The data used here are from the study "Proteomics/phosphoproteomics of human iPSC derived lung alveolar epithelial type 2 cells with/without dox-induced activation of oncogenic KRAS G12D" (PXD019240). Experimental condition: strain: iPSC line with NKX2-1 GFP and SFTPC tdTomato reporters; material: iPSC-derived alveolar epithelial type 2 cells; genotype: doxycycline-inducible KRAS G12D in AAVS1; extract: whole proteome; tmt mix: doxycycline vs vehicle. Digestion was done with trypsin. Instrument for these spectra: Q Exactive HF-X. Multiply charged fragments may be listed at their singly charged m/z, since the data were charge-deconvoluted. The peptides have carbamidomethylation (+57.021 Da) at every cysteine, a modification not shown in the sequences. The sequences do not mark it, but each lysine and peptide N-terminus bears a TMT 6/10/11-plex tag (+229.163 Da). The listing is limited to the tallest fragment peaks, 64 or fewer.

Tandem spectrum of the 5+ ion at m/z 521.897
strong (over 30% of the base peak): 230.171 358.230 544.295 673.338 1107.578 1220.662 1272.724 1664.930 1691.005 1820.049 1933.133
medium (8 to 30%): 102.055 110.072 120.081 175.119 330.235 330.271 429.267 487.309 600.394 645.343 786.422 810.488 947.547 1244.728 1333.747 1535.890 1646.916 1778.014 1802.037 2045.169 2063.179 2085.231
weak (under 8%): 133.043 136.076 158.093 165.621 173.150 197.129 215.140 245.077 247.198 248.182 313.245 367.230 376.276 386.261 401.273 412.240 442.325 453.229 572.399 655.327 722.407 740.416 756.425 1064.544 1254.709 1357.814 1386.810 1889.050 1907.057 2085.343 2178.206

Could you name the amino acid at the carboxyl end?
R = arginine.

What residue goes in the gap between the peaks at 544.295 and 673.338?
Peak-to-peak difference 129.043; matches glutamate (E), residue mass 129.043.

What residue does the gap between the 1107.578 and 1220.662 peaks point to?
Measured gap 113.084 versus residue mass 113.084: a match to leucine or isoleucine (L/I).

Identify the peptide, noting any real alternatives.
QADEIEKILCHKFMR (confidence 99%)

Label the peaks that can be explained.
102.06 [Imm-E], 110.07 [Imm-H], 120.08 [Imm-F], 133.04 [Imm-C(cam)], 158.09 [y1-NH3], 175.12 [y1], 230.17 [cleaved tag], 245.08 [internal DE], 330.24 [a1], 358.23 [b1], 401.27 [a2], 412.24 [b2-NH3], 429.27 [b2], 453.23 [y3], 487.31 [internal EK], 544.30 [b3], 600.39 [internal IEK], 645.34 [a4], 655.33 [b4-H2O], 673.34 [b4], 786.42 [b5], 810.49 [y4], 947.55 [y5], 1107.58 [y6], 1220.66 [y7], 1244.73 [a7], 1254.71 [b7-H2O], 1272.72 [b7], 1333.75 [y8], 1691.01 [y9], 1802.04 [y10-H2O], 1820.05 [y10], 1933.13 [y11]

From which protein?
Actin-related protein 2/3 complex subunit 4 (ARPC4, P59998), residues 78 to 92.

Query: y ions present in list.
y1, y3, y4, y5, y6, y7, y8, y9, y10 and y11.